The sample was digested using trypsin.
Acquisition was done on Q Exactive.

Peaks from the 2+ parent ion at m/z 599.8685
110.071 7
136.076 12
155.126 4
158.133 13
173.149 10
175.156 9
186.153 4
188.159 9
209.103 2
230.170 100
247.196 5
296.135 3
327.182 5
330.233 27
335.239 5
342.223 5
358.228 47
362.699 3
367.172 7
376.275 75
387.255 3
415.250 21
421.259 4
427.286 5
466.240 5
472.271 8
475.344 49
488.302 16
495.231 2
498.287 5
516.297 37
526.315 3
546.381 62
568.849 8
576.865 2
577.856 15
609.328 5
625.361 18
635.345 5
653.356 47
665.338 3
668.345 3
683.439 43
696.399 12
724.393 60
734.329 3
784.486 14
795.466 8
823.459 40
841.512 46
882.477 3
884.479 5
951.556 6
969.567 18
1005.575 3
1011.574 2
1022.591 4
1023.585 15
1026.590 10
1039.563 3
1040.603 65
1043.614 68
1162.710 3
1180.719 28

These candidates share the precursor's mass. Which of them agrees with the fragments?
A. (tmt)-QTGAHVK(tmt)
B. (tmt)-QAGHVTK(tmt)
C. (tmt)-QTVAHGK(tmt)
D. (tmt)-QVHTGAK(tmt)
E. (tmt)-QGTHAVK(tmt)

E fits best. Ion matches (b and y): 11 for A, 5 for B, 5 for C, 5 for D and 16 for E.

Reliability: 99%
Ions assigned: 110.071 [imm(H)], 209.103 [HA internal], 230.170 [whole tag], 296.135 [GTH internal], 327.182 [b4^2], 330.233 [a1], 342.223 [y4^2], 358.228 [b1], 362.699 [b5^2], 367.172 [GTHA internal], 376.275 [y1], 387.255 [a2], 415.250 [b2], 421.259 [y6^2], 475.344 [y2], 488.302 [a3], 498.287 [b3-18], 516.297 [b3], 546.381 [y3], 625.361 [a4], 635.345 [b4-18], 653.356 [b4], 683.439 [y4], 696.399 [a5], 724.393 [b5], 784.486 [y5], 795.466 [a6], 823.459 [b6], 841.512 [y6]